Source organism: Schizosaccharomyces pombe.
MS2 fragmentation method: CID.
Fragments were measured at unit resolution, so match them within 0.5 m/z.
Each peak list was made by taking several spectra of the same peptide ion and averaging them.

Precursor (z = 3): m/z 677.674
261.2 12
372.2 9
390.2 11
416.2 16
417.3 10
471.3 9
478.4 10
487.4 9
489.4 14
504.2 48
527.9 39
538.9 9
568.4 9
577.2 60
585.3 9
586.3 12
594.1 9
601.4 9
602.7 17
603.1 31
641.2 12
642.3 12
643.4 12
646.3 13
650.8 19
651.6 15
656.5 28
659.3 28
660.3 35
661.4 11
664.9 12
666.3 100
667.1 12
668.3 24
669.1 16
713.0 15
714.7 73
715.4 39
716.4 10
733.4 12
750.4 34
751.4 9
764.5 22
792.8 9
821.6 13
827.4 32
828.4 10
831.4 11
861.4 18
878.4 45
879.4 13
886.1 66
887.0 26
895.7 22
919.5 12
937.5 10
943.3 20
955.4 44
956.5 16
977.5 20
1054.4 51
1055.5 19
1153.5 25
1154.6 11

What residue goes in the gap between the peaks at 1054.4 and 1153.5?
The interval measures 99.1 and matches valine (V), residue mass 99.1.

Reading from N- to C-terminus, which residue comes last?
That is lysine (K).

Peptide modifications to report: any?
Yes, the peptide carries oxidation on M12.

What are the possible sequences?
LQEDDLLQVVQM[Oxidation]VNENK (confidence 99%)

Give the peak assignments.
714.7 is b12²⁺ | 886.1 is b15²⁺ | 577.2 is b10²⁺ | 1054.4 is b9 | 504.2 is y4 | 878.4 is y7 | 955.4 is b8 | 527.9 is b9²⁺ | 750.4 is y6 | 827.4 is b7 | 659.3 is y11²⁺ | 1153.5 is b10 | 764.5 is b13²⁺ or y13-H2O²⁺ | 895.7 is y15²⁺ | 977.5 is y8 | 943.3 is b16²⁺ | 1055.5 is b9+i | 861.4 is y7-NH3 | 602.7 is y10²⁺ | 956.5 is b8+i | 489.4 is y8²⁺ | 821.6 is b14²⁺ | 879.4 is y7+i | 586.3 is y5-NH3 | 261.2 is y2 | 831.4 is y14²⁺ | 390.2 is y3 | 1154.6 is b10+i | 478.4 is b8²⁺ | 828.4 is b7+i | 751.4 is y6+i | 585.3 is y5-H2O | 372.2 is y3-H2O | 538.9 is y9²⁺ | 568.4 is b10-H2O²⁺ | 601.4 is b5

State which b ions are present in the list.
b5, b7, b8, b9, b10, b12, b14, b15 and b16.

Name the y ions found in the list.
y2, y3, y4, y6, y7, y8, y9, y10, y11, y14 and y15.

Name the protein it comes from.
Transcription initiation factor TFIID subunit 14 (tfg3, O94436), residues 185 to 201.

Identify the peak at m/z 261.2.
The annotation at m/z 261.2 is y2, which stands for the last 2 residues (NK), charge 1+.